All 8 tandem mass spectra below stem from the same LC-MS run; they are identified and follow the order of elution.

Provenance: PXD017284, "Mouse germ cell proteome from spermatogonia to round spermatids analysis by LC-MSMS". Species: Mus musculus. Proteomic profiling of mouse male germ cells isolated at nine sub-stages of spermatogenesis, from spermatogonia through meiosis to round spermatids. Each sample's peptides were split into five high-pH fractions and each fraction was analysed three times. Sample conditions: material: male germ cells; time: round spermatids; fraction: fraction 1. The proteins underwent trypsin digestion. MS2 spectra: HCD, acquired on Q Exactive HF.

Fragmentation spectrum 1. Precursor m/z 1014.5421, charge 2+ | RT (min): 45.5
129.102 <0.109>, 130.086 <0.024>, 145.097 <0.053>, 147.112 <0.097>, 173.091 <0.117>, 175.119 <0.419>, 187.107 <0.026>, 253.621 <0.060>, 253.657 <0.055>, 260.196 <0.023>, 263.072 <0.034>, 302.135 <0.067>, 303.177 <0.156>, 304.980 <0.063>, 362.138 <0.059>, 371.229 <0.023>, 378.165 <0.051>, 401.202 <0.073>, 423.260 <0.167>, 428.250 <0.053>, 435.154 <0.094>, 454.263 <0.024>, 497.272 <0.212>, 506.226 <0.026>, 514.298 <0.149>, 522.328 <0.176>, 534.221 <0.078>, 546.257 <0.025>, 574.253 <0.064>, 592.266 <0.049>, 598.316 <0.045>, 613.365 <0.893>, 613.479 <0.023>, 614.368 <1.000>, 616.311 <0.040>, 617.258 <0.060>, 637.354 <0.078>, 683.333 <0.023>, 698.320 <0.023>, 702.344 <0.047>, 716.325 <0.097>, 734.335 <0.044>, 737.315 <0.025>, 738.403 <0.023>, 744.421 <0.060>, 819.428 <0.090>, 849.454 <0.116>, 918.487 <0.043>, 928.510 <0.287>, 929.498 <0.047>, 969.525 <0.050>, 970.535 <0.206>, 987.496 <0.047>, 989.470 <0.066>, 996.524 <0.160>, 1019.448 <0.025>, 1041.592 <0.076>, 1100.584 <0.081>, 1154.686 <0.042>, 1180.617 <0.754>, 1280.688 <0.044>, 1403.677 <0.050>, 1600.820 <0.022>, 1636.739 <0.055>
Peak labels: y1-H2O at 129.102, y1-NH3 at 130.086, y1 at 147.112, b4 at 428.250, b6-H2O at 598.316, y7 at 744.421, b16-NH3++ at 819.428, y9 at 928.510, y17++ at 929.498, b9 at 987.496, y10 at 1041.592, b10 at 1100.584, y11 at 1154.686, b11-NH3 at 1180.617, y15 at 1600.820
Peptide: LGKETSEELLPSPTATQVK (fairly confident)

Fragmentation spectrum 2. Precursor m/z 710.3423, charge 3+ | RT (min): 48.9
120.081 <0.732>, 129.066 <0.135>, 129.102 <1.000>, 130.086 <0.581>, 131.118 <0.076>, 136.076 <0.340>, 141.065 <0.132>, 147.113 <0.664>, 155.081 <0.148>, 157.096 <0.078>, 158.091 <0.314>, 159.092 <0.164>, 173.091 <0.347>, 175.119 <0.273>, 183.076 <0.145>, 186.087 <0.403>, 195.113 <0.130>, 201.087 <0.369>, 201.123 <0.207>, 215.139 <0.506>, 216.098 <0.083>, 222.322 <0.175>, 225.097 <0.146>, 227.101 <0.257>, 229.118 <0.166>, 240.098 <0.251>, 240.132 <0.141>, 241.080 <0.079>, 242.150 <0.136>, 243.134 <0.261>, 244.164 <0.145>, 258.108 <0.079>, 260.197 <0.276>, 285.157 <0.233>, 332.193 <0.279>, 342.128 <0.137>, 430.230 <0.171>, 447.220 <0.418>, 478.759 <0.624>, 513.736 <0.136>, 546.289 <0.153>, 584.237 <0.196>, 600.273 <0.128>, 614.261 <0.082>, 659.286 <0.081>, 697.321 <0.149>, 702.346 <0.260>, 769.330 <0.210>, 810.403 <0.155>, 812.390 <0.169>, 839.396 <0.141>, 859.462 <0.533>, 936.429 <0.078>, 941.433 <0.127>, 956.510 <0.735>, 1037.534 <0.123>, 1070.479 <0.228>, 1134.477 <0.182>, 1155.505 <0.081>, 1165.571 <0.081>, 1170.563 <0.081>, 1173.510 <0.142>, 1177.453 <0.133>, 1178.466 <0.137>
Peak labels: Imm-F at 120.081, y1-H2O at 129.102, y1-NH3 at 130.086, y1 at 147.113, a2 at 173.091, b2-H2O at 183.076, b2 at 201.087, y2 at 260.197, y7++ at 430.230, y8++ at 478.759, b9-H2O++ at 513.736, internal-PPEME at 584.237, internal-PEMEL at 600.273, b6 at 659.286, internal-PPEMEL at 697.321, b7-H2O at 769.330, y7 at 859.462, y8 at 956.510, b10-H2O at 1155.505, b10 at 1173.510
Peptide: EAFSHSQKEEPPEMELLK (fairly confident)

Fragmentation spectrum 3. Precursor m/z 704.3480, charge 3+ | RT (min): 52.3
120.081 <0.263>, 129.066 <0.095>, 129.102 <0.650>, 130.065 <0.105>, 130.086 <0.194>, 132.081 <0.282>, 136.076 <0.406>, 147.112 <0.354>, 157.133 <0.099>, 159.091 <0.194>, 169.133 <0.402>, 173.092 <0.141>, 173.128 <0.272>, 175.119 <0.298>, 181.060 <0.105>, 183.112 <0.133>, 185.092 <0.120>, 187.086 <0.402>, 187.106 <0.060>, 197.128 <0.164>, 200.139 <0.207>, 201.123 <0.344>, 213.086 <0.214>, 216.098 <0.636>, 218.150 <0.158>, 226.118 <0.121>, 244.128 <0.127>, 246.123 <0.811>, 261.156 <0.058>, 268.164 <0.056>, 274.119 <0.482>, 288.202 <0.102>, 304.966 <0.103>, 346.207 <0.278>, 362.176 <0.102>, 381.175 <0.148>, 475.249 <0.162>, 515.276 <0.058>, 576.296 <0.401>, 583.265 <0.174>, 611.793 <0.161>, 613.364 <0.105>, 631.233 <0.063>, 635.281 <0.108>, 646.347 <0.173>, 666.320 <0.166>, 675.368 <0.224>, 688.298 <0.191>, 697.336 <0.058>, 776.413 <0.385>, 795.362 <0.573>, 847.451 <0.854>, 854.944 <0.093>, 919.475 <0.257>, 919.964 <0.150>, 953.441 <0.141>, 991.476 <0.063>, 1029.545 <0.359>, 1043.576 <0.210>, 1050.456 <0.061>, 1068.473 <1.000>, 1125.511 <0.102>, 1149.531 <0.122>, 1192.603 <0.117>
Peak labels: internal-GA at 129.066, y1-H2O at 129.102, y1-NH3 at 130.086, y1 at 147.112, Imm-W at 159.091, internal-PV-CO at 169.133, internal-AT at 173.092, internal-DP-CO at 185.092, internal-PV at 197.128, y2-H2O at 200.139, y2-NH3 at 201.123, internal-DP at 213.086, y2 at 218.150, a2 at 246.123, internal-PVA at 268.164, b2 at 274.119, y4 at 346.207, internal-PPAD at 381.175, y5 at 475.249, y6 at 576.296, b10++ at 583.265, y7 at 675.368, b5 at 688.298, y8 at 776.413, y9 at 847.451, y17++ at 854.944, y18++ at 919.475, b8 at 953.441, y11 at 1043.576, b9-H2O at 1050.456, b9 at 1068.473
Peptide: SWEERPPADPVATVTEGAAK (confident)

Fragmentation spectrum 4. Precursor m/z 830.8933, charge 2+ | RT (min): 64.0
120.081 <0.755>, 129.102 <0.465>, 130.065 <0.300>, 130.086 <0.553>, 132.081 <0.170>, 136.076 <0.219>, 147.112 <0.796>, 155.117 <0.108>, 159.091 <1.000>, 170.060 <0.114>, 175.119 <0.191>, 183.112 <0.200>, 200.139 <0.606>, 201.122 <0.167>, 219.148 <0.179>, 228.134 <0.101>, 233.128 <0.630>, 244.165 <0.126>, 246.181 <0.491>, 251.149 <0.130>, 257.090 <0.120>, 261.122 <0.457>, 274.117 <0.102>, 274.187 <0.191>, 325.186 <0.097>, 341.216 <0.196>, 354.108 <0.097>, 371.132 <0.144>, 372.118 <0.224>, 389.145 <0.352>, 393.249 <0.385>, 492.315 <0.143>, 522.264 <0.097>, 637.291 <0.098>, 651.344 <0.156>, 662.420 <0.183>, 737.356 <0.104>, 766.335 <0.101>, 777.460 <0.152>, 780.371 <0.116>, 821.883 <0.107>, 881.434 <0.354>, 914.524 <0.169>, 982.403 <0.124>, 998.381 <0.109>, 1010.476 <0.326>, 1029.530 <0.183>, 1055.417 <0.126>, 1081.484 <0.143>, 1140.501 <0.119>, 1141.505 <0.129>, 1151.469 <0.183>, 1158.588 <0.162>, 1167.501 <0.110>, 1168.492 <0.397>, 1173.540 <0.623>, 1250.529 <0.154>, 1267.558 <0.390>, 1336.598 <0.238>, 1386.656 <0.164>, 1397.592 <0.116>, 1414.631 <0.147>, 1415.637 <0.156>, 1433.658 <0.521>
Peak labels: Imm-F at 120.081, Imm-Y at 136.076, y1 at 175.119, a2 at 200.139, b2 at 228.134, y2 at 274.187, b3 at 325.186, y5 at 651.344, precursor-H2O++ at 821.883, y7 at 881.434, y8 at 1010.476, y9 at 1173.540, y10 at 1336.598, y11-H2O at 1415.637, y11 at 1433.658
Peptide: NLPYYETETFEVR (confident)

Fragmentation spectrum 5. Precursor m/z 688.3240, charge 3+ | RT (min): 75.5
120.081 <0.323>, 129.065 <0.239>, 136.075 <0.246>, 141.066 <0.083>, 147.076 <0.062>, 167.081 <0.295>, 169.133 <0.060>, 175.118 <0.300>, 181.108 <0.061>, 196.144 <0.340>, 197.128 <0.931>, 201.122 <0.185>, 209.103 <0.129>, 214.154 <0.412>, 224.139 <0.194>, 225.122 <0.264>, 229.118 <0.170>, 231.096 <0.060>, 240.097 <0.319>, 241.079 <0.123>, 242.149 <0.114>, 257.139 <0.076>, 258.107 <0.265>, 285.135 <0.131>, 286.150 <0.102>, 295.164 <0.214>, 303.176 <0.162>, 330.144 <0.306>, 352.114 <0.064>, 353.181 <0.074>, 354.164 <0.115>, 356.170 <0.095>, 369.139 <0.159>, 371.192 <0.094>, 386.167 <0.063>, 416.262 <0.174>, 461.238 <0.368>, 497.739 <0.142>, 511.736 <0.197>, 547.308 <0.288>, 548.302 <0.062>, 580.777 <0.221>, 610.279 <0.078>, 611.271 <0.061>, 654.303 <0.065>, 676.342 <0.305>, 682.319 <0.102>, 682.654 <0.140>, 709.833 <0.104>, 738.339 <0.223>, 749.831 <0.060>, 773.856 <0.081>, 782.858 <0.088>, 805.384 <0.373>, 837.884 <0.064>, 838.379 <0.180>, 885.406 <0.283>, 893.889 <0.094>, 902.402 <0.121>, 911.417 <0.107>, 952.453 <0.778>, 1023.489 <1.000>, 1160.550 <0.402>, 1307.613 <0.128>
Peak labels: Imm-F at 120.081, y1 at 175.118, internal-HA-CO at 181.108, internal-HA at 209.103, a2 at 214.154, b2-H2O at 224.139, b2-NH3 at 225.122, internal-EQ-H2O at 240.097, b2 at 242.149, internal-FH-CO at 257.139, internal-EQ at 258.107, internal-FH at 285.135, y2-NH3 at 286.150, y2 at 303.176, b3-H2O at 353.181, b3-NH3 at 354.164, internal-FHA at 356.170, b3 at 371.192, internal-QEQ at 386.167, y3 at 416.262, b8-H2O++ at 511.736, y9++ at 580.777, b5-H2O at 610.279, b5-NH3 at 611.271, y5 at 676.342, precursor-H2O+++ at 682.319, precursor-NH3+++ at 682.654, y11-NH3++ at 709.833, b6-H2O at 738.339, b12-H2O++ at 749.831, y12-H2O++ at 773.856, y12++ at 782.858, y6 at 805.384, y13-H2O++ at 837.884, y13-NH3++ at 838.379, b7-H2O at 885.406, y14-H2O++ at 902.402, y14++ at 911.417, y7 at 952.453, y8 at 1023.489, y9 at 1160.550, y10 at 1307.613
Peptide: QLEQEQFHAFEEMIQR (confident)

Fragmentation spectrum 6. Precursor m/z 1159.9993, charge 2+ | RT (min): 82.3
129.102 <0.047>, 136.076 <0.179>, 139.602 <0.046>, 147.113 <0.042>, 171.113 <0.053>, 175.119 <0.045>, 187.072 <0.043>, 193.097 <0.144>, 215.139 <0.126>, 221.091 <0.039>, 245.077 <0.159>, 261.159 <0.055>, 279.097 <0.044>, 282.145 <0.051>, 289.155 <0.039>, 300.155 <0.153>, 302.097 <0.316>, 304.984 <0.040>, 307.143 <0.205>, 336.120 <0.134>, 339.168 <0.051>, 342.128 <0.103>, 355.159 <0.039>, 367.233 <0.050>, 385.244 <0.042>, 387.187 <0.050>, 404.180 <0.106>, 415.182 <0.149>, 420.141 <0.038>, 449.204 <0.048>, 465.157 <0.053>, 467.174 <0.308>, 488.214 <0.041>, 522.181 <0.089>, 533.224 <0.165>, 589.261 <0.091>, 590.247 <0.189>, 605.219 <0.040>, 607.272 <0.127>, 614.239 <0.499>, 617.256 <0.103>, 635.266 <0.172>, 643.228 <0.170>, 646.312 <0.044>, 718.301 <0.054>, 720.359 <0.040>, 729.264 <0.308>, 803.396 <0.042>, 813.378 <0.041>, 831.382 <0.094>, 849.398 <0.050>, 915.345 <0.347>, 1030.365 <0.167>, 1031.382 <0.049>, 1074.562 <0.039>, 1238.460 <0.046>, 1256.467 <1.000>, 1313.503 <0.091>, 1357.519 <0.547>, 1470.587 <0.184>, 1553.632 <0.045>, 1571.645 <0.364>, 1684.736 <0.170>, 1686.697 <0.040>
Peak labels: y1-H2O at 129.102, Imm-Y at 136.076, y1 at 147.113, internal-GL at 171.113, internal-EG at 187.072, a2 at 193.097, internal-LT at 215.139, b2 at 221.091, internal-DE at 245.077, internal-YD at 279.097, internal-EGL-H2O at 282.145, internal-EGL at 300.155, internal-DEG at 302.097, y2 at 307.143, b3 at 336.120, internal-PED at 342.128, internal-GLLT at 385.244, internal-DEGL at 415.182, b4 at 465.157, y3 at 467.174, b5 at 522.181, a6 at 607.272, y4 at 614.239, b6-H2O at 617.256, b6 at 635.266, y5 at 729.264, b8-H2O at 831.382, b8 at 849.398, y6 at 915.345, y7 at 1030.365, y9-H2O at 1238.460, y9 at 1256.467, y10 at 1357.519, y11 at 1470.587, y12-H2O at 1553.632, y12 at 1571.645, y13 at 1684.736
Peptide: GYDEGLLTLTPEDWDFC(+57.02)C(+57.02)K (confident)

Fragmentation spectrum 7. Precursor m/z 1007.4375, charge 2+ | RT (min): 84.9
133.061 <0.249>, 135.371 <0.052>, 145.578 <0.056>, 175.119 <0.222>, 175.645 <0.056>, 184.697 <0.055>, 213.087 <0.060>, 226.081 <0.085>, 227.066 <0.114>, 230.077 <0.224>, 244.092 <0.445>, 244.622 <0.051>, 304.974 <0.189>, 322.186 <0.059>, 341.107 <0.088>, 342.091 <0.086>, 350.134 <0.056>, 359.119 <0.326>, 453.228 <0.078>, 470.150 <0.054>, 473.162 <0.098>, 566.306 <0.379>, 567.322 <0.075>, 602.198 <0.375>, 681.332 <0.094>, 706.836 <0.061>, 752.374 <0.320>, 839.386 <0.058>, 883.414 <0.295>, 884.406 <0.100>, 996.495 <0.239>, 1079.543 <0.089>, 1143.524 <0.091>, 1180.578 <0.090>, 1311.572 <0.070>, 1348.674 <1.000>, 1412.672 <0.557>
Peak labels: y1 at 175.119, b2-H2O at 226.081, b2-NH3 at 227.066, internal-DN at 230.077, b2 at 244.092, y2 at 322.186, b3-H2O at 341.107, b3-NH3 at 342.091, b3 at 359.119, y3 at 453.228, b4 at 473.162, y4 at 566.306, b5 at 602.198, y5 at 681.332, y12++ at 706.836, y6 at 752.374, y7 at 883.414, y8 at 996.495, y9 at 1143.524, y10-CH4SO at 1180.578, y12-CH4SO at 1348.674, y12 at 1412.672
Peptide: DQDNEPATM(+15.99)LMADLMFR (confident)

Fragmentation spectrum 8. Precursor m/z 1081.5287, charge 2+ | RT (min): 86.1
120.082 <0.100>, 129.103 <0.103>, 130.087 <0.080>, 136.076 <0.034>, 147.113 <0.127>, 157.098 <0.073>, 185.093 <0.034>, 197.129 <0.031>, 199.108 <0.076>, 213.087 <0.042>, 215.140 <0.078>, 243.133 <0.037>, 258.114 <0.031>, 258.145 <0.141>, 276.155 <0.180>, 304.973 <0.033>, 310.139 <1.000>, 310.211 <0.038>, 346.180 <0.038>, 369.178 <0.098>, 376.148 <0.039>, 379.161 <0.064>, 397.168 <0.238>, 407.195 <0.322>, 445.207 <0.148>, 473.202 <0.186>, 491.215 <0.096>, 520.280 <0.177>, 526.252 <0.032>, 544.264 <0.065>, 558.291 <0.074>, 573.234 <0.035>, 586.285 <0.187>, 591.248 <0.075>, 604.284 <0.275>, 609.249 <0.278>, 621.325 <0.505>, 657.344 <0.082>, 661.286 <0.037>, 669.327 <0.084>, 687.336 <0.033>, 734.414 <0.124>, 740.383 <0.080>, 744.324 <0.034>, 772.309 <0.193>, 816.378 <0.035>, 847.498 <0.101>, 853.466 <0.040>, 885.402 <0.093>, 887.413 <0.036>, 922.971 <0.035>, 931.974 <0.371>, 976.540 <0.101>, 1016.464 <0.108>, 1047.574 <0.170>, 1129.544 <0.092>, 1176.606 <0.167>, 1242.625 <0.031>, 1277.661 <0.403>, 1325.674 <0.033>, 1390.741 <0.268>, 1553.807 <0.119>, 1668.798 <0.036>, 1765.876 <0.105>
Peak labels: y1-H2O at 129.103, y1-NH3 at 130.087, Imm-Y at 136.076, y1 at 147.113, a2 at 185.093, internal-LT-H2O at 197.129, b2 at 213.087, internal-LT at 215.140, internal-EL at 243.133, y2-H2O at 258.145, y2 at 276.155, internal-PPD at 310.139, internal-TLM at 346.180, a4 at 369.178, internal-PDY at 376.148, b4-H2O at 379.161, b4 at 397.168, y3 at 407.195, internal-PPDY at 473.202, y4 at 520.280, internal-PPDYL at 586.285, b6-H2O at 591.248, b6 at 609.249, y5 at 621.325, internal-PPDYLT at 687.336, y6 at 734.414, b7 at 772.309, y7 at 847.498, b8 at 885.402, y16-H2O++ at 922.971, y16++ at 931.974, y8 at 976.540, y9 at 1047.574, y10 at 1176.606, y11 at 1277.661, y12 at 1390.741, y13 at 1553.807, y15 at 1765.876
Peptide: (-17.03)-QTSPPDYLTEAELITLMEK (confident)